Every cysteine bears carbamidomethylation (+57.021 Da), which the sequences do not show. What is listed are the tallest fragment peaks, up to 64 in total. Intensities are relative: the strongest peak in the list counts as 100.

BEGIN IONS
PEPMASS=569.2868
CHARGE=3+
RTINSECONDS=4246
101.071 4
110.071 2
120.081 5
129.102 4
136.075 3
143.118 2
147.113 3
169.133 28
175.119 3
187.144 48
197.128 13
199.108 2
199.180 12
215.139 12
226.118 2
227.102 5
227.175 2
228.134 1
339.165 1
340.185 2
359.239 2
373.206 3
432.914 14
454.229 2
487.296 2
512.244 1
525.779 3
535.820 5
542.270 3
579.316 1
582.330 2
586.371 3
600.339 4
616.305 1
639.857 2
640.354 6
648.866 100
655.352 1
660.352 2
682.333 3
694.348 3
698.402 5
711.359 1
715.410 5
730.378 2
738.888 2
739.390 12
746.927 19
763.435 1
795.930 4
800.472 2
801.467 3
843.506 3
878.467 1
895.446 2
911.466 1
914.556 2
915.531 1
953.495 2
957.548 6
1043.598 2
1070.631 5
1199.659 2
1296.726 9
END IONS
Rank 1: PQLNYPDALDEFRK
Certainty: 0.60
Ions assigned: 147.113 -> y1, 579.316 -> y4, 694.348 -> y5, 878.467 -> y7, 226.118 -> b2, 616.305 -> b5, 129.102 -> y1-H2O, 339.165 -> y5-NH3++, 101.071 -> Imm-Q, 120.081 -> Imm-F, 136.075 -> Imm-Y

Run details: The peptides result from digestion with trypsin. The instrument was Orbitrap Exploris 480, and the fragmentation method was HCD.